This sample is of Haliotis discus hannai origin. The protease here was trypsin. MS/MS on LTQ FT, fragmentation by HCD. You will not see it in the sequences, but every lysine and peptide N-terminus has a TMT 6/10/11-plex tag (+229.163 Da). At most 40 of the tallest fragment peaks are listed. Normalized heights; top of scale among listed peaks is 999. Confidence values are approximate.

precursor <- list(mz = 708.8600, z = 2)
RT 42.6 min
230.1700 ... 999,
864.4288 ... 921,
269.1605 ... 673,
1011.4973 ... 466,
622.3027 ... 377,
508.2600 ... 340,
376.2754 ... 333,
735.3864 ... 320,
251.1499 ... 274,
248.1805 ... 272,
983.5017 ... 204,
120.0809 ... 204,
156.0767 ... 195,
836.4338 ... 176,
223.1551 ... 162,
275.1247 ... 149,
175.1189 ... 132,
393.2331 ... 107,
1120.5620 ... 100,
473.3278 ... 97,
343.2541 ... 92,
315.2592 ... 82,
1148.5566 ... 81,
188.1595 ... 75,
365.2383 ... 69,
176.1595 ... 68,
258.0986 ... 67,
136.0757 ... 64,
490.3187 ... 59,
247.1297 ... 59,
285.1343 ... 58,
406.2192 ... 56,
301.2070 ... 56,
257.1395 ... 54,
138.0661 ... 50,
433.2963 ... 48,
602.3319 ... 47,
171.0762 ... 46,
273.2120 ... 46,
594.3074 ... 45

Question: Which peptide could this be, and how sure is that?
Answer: YDNLEFHHL (0.99)

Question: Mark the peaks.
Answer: 120.0809 = F immonium; 136.0757 = Y immonium; 230.1700 = whole tag; 247.1297 = internal HH-CO; 251.1499 = y2-H2O; 257.1395 = internal FH-CO; 269.1605 = y2; 275.1247 = internal HH; 285.1343 = internal FH; 365.2383 = a1; 393.2331 = b1; 406.2192 = y3; 508.2600 = b2; 594.3074 = a3; 622.3027 = b3; 735.3864 = b4; 836.4338 = a5; 864.4288 = b5; 983.5017 = a6; 1011.4973 = b6; 1120.5620 = a7; 1148.5566 = b7

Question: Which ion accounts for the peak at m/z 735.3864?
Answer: That's b4 at m/z 735.3864, in other words the first 4 residues (YDNL), charge 1+.